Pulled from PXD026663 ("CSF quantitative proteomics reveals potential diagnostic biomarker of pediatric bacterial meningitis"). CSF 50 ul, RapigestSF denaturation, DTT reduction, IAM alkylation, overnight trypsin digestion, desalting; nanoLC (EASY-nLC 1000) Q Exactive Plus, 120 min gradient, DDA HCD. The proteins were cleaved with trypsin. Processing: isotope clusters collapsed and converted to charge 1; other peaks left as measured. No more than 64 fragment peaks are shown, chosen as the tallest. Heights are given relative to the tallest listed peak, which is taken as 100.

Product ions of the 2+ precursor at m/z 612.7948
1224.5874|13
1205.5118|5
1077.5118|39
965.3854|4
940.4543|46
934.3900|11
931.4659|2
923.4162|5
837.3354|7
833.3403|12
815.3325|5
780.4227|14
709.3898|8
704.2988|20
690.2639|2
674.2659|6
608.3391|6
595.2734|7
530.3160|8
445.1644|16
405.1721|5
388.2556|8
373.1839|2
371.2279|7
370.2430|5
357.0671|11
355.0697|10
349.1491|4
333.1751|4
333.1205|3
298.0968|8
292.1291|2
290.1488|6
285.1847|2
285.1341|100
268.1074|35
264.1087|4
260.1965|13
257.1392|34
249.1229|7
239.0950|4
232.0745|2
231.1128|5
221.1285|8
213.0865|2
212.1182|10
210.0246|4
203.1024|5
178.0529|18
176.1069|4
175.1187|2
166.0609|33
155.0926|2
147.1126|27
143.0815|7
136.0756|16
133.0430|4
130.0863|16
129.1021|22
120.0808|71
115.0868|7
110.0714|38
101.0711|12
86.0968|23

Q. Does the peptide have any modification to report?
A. Yes. The peptide carries the following: carbamidomethylation on C3.

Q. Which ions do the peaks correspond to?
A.
- 285.13: b2
- 120.08: immonium F
- 940.45: y8
- 1077.51: y9
- 110.07: immonium H
- 257.14: a2
- 147.11: y1
- 86.10: immonium L/I
- 129.10: y1-H2O
- 136.08: immonium Y
- 445.16: b3
- 130.09: y1-NH3
- 780.42: y7
- 260.20: y2
- 1224.59: parent
- 101.07: immonium Q
- 388.26: y3
- 709.39: y6
- 298.10: HC[Carbamidomethyl] internal
- 371.23: y3-NH3
- 837.34: b7
- 674.27: b6
- 608.34: y5
- 370.24: y3-H2O
- 133.04: immonium C(cam)
- 965.39: b8
- 349.15: GYQ internal
- 333.12: C[Carbamidomethyl]AT internal
- 232.07: C[Carbamidomethyl]A internal
- 292.13: YQ internal

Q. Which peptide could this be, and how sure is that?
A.
#1 FHC[Carbamidomethyl]ATGYQLK | secure, 99%

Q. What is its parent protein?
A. Seizure protein 6 homolog (SEZ6, Q53EL9), residues 381 to 390.

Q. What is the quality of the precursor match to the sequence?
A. The m/z should be 612.7951 in theory, so the error is -0.6 ppm.

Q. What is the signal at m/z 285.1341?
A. What appears at m/z 285.1341 is b2, namely the first 2 residues (FH), charge 1+.